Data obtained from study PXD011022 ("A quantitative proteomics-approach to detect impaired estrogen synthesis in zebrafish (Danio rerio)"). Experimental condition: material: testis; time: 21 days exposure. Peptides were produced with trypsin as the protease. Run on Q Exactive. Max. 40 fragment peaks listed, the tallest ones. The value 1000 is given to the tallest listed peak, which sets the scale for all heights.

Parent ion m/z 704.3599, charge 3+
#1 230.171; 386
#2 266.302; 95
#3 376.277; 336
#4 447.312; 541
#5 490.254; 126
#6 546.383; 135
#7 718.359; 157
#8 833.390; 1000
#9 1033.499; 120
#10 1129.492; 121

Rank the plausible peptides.
(+229.16)-MEIDDLSSNMEAVAK(+229.16), near certain

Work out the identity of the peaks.
230.171 -> cleaved tag, 376.277 -> y1, 447.312 -> y2, 490.254 -> b2, 546.383 -> y3, 718.359 -> b4, 833.390 -> b5, 1033.499 -> b7